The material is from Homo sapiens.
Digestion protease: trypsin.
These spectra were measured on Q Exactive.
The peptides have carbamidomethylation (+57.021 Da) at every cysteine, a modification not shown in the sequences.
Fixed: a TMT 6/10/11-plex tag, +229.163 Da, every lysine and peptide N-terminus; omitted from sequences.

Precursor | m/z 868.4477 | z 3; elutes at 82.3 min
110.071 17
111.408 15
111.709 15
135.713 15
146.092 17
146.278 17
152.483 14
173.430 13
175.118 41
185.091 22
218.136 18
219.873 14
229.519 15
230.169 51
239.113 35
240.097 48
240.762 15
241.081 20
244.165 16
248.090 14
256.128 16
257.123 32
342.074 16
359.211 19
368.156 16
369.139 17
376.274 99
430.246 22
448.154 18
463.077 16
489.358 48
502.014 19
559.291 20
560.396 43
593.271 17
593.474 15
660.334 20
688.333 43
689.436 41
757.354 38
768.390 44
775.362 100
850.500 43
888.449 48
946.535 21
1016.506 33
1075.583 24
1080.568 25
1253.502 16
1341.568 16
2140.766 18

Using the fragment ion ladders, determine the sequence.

With a charge of 3+, the precursor at m/z 868.4477 amounts to 2602.321 Da as a neutral molecule.

y series, read from the C-terminus, beginning at water plus a proton (19.018):
y1 376.274: +357.256 = K(+229.16)
y2 489.358: +113.084 = L/I
y3 560.396: +71.038 = A
y4 689.436: +129.040 = E
y6 946.535: +257.099 = a gap that fits A + W, or C(+57.02) + P, or E + Q (order open)
y7 1075.583: +129.048 = E
Whole peptide (MH+) minus the last y ion: 1527.75 = unidentified residues

Start at 1.007 (a proton) and follow the b series from the N-terminus:
b1 359.211: +358.204 = E with the terminal +229.16
b2 430.246: +71.035 = A
b3 559.291: +129.045 = E
b4 688.333: +129.042 = E
b5 775.362: +87.029 = S
b6 888.449: +113.087 = L/I
b7 1016.506: +128.057 = Q

From b 1016.506, y 1075.583 and the neutral mass: 512.25 = unidentified residues

These steps get as far as EAEESLQ<gap 512.25>E<gap 257.099>EALK, leaving the gaps open. L = Leu or Ile.

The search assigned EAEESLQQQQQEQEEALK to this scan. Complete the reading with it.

512.25: QQQQ, 512.234 by calculation
257.099: QE, 257.101 by calculation
Calculated mass 2602.313 Da; observed 2602.321 Da.

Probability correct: 99%
Annotated peaks: [(376.274, "y1 +K"), (489.358, "y2 +L"), (560.396, "y3 +A"), (689.436, "y4 +E"), (946.535, "y6 +QE"), (1075.583, "y7 +E"), (359.211, "b1 +E"), (430.246, "b2 +A"), (559.291, "b3 +E"), (688.333, "b4 +E"), (775.362, "b5 +S"), (888.449, "b6 +L"), (1016.506, "b7 +Q"), (757.354, "b5-H2O"), (660.334, "a4"), (257.123, "int QQ"), (230.169, "cleaved tag")]